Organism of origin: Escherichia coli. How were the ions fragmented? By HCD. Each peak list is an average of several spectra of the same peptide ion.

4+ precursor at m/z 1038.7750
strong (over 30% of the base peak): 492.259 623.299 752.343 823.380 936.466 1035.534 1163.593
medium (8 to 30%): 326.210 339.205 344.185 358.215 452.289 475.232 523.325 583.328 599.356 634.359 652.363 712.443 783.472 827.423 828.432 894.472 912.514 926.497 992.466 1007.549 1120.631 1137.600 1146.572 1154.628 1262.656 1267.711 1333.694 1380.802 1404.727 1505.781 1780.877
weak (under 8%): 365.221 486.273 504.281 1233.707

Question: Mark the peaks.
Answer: 492.259 is y4+, 623.299 is y5+ +M, 752.343 is y6+ +E, 823.380 is y7+ +A, 936.466 is y8+ +L, 1035.534 is y9+ +V, 1163.593 is y10+ +Q, 1262.656 is y11+ +V, 1333.694 is y12+ +A, 1404.727 is y13+ +A, 1505.781 is y14+ +T, 1780.877 is y17+ +GSM, 358.215 is b3+ +LFP, 599.356 is b5+ +IQ, 712.443 is b6+ +L, 783.472 is b7+ +A, 912.514 is b8+ +E, 1154.628 is b10+ +NQ, 1267.711 is b11+ +L, 1380.802 is b12+ +L, 475.232 is y4-NH3+, 1146.572 is y10-NH3+, 1137.600 is b10-NH3+, 339.205 is int PIQ, 452.289 is int PIQL, 486.273 is int FPIQ, 523.325 is int PIQLA, 652.363 is int PIQLAE

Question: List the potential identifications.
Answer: {"LFPIQLAENQLLLDDSYNANVGSMTAAVQVLAEMPGYR": "99%"}

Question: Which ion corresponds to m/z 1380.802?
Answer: The ion b12+ gives the peak at m/z 1380.802; it corresponds to the first 12 residues (LFPIQLAENQLL), charge 1+.

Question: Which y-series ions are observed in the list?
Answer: y4, y5, y6, y7, y8, y9, y10, y11, y12, y13, y14 and y17.